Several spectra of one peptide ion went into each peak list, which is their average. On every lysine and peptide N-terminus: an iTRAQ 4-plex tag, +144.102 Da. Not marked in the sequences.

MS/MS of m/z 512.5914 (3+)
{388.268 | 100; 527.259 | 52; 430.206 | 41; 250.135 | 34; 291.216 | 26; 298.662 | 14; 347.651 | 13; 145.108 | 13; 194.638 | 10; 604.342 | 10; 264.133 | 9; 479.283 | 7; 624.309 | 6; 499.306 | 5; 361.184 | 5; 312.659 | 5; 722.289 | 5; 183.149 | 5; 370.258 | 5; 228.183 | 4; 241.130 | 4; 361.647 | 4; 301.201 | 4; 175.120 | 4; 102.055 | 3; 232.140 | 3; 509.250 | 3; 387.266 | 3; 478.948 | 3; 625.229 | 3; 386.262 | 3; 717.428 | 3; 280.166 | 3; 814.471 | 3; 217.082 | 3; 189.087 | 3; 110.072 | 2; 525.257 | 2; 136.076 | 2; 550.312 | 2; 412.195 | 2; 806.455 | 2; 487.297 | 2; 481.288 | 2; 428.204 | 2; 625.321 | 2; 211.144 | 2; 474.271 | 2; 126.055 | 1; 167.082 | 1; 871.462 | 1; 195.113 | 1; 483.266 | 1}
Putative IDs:
1. SES[Phospho]PPPLSEPK | firm, 99%
Theoretical neutral mass: 1534.7524 Da
Matched intensity: 69%
Bonds covered: 8 of 10
Source protein: Bromodomain-containing protein 3 (Brd3, Q8K2F0)
Location: 260-270
Order not fixed by the main ion series: S3-P4, S8-E9
Identified fragments: 102.055 = imm. E, 145.108 = intact tag, 183.149 = internal PL-CO, 189.087 = internal SE-CO, 194.638 = y2^2, 195.113 = internal PP, 211.144 = internal PL, 217.082 = internal SE, 232.140 = b1, 291.216 = y1, 361.184 = b2, 370.258 = y2-H2O, 388.268 = y2, 430.206 = b3-H3PO4, 499.306 = y3-H2O, 527.259 = b4-H3PO4, 604.342 = y4, 624.309 = b5-H3PO4, 625.229 = b4, 625.321 = b5-H3PO4 13C, 717.428 = y5, 722.289 = b5, 814.471 = y6

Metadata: Sample species: Mus musculus. Peptide fragmentation: HCD.